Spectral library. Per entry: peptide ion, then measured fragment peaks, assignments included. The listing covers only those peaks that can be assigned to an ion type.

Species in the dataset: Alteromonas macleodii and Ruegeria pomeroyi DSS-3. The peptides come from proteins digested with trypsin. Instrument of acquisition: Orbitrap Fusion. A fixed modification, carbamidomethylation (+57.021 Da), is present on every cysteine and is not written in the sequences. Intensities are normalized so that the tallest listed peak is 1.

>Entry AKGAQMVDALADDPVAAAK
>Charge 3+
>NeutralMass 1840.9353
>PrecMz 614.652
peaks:
183.113; 0.142 "b2-NH3" | 200.139; 0.237 "b2" | 201.123; 0.136 "y2-NH3" | 218.150; 0.187 "y2" | 257.124; 0.135 "internal GAQ" |
268.165; 0.226 "internal PVA" | 289.186; 0.291 "y3" | 339.203; 0.193 "internal PVAA" | 360.223; 0.413 "y4" | 456.256; 0.152 "b5" |
556.345; 1.000 "y6" | 587.296; 0.228 "b6" | 671.372; 0.266 "y7" | 786.395; 0.667 "y8" | 857.435; 0.695 "y9" |
872.428; 0.633 "b9"
Reliability: 99%